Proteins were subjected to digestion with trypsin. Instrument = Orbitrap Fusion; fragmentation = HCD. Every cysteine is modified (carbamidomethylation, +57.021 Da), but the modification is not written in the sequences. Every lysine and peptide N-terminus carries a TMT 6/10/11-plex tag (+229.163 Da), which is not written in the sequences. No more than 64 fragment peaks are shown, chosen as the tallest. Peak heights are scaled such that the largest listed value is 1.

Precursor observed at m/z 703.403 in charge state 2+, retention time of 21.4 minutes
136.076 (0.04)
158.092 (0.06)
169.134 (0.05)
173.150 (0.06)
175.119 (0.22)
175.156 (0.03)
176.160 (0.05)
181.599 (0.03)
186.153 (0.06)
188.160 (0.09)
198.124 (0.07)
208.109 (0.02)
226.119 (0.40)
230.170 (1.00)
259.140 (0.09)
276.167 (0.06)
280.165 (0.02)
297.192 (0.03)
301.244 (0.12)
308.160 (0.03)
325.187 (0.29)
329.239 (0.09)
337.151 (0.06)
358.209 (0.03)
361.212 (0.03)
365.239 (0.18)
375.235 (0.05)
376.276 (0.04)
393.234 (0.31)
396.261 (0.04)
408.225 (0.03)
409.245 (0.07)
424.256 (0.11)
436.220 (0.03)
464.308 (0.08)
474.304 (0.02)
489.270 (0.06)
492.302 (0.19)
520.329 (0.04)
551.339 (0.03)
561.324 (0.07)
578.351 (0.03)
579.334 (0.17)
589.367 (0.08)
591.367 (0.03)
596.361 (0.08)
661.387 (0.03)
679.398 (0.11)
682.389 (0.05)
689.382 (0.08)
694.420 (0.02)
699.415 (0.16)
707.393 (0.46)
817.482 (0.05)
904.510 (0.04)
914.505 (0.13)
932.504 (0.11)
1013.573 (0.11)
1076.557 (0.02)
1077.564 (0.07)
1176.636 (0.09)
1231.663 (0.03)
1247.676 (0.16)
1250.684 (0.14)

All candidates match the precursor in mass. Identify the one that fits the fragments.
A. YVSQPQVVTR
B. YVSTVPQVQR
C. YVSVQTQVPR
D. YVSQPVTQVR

A, namely YVSQPQVVTR.

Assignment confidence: 0.99
Peak labels:
m/z 230.170: whole tag
m/z 707.393: b4+
m/z 226.119: int QP
m/z 393.234: b1+
m/z 325.187: int PQV
m/z 175.119: y1+
m/z 492.302: b2+
m/z 365.239: a1+
m/z 579.334: b3+
m/z 699.415: y6+
m/z 914.505: y8+
m/z 1013.573: y9+
m/z 679.398: a4+
m/z 932.504: b6+
m/z 424.256: int PQVV
m/z 259.140: y2-NH3+
m/z 689.382: b4-H2O+
m/z 464.308: a2+
m/z 561.324: b3-H2O+
m/z 198.124: int QP-CO
m/z 276.167: y2+
m/z 158.092: y1-NH3+
m/z 682.389: y6-NH3+
m/z 375.235: y3+
m/z 136.076: imm(Y)
m/z 904.510: a6+
m/z 358.209: y3-NH3+
m/z 551.339: a3+
m/z 474.304: y4+